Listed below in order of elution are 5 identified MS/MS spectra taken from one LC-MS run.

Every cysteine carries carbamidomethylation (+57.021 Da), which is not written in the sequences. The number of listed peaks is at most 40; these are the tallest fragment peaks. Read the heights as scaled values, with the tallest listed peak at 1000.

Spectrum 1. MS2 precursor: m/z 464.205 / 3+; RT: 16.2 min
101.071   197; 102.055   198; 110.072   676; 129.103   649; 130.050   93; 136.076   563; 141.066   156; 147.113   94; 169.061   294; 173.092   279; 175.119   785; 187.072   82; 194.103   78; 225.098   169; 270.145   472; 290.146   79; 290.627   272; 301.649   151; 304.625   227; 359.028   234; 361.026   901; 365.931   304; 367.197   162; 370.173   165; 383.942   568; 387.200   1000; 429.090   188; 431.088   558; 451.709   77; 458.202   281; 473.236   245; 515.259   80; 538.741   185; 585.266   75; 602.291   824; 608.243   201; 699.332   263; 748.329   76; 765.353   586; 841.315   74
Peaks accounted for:
175.119  y1
290.146  y2
387.200  y3
194.103  y3^2
515.259  y4
602.291  y5
301.649  y5^2
765.353  y6
451.709  y7^2
538.741  y9^2
187.072  b2
370.173  y3-NH3
585.266  y5-NH3
748.329  y6-NH3
169.061  b2-H2O
608.243  b6-H2O
304.625  b6-H2O^2
102.055  a1
458.202  p-H2O^3
225.098  internal SH
101.071  immonium Q
110.072  immonium H
136.076  immonium Y
Proposed sequence: Q[+0.9840]GQSSHYSQPDR
How sure: 95%
Bonds covered: 9 of 11
Measured neutral mass: 1389.593 Da

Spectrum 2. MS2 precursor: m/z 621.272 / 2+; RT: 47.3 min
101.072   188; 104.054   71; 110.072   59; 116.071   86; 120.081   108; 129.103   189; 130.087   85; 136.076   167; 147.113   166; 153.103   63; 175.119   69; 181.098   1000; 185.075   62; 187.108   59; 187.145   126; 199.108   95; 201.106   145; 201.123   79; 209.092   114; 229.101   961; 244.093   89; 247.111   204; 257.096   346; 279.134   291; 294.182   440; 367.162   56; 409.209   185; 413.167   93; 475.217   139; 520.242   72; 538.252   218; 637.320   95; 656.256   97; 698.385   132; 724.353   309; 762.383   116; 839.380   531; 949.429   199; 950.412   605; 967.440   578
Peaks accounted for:
147.113  y1
294.182  y2
409.209  y3
538.252  y4
637.320  y5
724.353  y6
839.380  y7
967.440  y8
129.103  y1-H2O
130.087  y1-NH3
520.242  y4-H2O
949.429  y8-H2O
950.412  y8-NH3
475.217  y8-H2O^2
257.096  b2-H2O
116.071  a1
247.111  a2
187.108  internal SV
244.093  internal QD
101.072  immonium Q
104.054  immonium M
120.081  immonium F
Proposed sequence: [+42.0106]-TMQDSVEDFK
How sure: 99%
Bonds covered: 8 of 9
Measured neutral mass: 1240.529 Da

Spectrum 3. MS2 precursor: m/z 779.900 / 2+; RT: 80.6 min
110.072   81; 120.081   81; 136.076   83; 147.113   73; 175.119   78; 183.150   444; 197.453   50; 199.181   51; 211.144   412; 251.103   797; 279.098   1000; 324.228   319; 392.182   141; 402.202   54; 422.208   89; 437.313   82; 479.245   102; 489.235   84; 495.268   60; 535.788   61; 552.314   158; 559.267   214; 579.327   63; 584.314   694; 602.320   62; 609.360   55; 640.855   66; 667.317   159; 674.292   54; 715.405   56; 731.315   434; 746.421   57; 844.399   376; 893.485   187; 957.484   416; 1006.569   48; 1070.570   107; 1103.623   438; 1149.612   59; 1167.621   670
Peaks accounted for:
147.113  y1
422.208  y3
559.267  y4
674.292  y5
731.315  y6
844.399  y7
957.484  y8
479.245  y8^2
1070.570  y9
535.788  y9^2
1167.621  y10
584.314  y10^2
640.855  y11^2
279.098  b2
392.182  b3
489.235  b4
602.320  b5
715.405  b6
495.268  y4-CH4SO
667.317  y6-CH4SO
893.485  y8-CH4SO
1006.569  y9-CH4SO
1103.623  y10-CH4SO
1149.612  y10-H2O
552.314  y10-CH4SO^2
251.103  a2
183.150  internal LP-CO
211.144  internal LP
324.228  internal LPI
437.313  internal LPIL
609.360  internal PILLGD
110.072  immonium H
136.076  immonium Y
Proposed sequence: DYLPILLGDHM[+15.9949]QK
How sure: 99%
Bonds covered: 10 of 12
Measured neutral mass: 1557.785 Da

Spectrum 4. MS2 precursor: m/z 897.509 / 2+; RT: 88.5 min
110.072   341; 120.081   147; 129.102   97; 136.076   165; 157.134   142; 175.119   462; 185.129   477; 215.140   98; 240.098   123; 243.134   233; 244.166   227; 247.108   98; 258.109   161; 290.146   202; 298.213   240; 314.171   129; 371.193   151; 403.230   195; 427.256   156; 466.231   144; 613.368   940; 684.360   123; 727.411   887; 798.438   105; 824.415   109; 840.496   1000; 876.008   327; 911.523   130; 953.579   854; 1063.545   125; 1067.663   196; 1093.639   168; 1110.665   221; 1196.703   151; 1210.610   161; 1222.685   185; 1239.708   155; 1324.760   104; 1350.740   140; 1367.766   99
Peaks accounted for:
175.119  y1
290.146  y2
403.230  y3
613.368  y5
727.411  y6
840.496  y7
953.579  y8
1110.665  y9
1239.708  y10
1367.766  y11
185.129  b2
298.213  b3
427.256  b4
684.360  b6
1093.639  y9-NH3
1222.685  y10-NH3
1350.740  y11-NH3
824.415  b7-NH3
157.134  a2
215.140  internal LE-CO
240.098  internal EQ-H2O
243.134  internal LE
258.109  internal EQ
314.171  internal ALE
371.193  internal LEQ
Proposed sequence: LALEQER[+0.9840]ILNPLLDR
How sure: 99%
Bonds covered: 12 of 14
Measured neutral mass: 1793.003 Da

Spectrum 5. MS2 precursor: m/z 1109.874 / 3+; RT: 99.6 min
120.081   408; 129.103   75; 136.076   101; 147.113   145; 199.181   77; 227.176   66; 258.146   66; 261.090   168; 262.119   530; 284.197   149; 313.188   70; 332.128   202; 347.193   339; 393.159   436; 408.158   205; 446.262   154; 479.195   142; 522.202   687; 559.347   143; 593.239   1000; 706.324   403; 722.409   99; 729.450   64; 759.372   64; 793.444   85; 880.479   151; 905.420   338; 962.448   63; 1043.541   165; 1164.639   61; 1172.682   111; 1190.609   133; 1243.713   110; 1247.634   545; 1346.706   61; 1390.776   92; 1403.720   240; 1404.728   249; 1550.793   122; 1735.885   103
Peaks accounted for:
147.113  y1
347.193  y3
446.262  y4
559.347  y5
722.409  y6
793.444  y7
880.479  y8
1043.541  y9
1190.609  y10
1247.634  y11
1346.706  y12
1403.720  y13
1550.793  y14
1735.885  y16
262.119  b2
393.159  b3
522.202  b4
593.239  b5
706.324  b6
905.420  b8
962.448  b9
129.103  y1-H2O
258.146  y2-H2O
261.090  internal ME
313.188  internal ALQ
332.128  internal MEA
408.158  internal FME
479.195  internal FMEA
120.081  immonium F
136.076  immonium Y
1404.728  y13 M+1
Proposed sequence: [+43.0058]-AFMEALQAGADISMIGQFGVGFYSAYLVAEK
How sure: 99%
Bonds covered: 21 of 30
Measured neutral mass: 3326.600 Da
Probable second peptide in the scan: IIGINGDFFANMVVDAVLAIK, 2+, precursor 1110.61. Ions: b2 227.176, b3 284.197, y7 729.450, y12 1243.713, y13 1390.776

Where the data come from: Sample from Homo sapiens. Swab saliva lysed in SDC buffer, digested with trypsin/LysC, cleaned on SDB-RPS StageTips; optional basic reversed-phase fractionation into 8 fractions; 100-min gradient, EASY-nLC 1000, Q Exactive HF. Sample details: material: saliva; clinical group: healthy; fraction: 2. Digestion was done with trypsin. MS2 fragmentation method: HCD.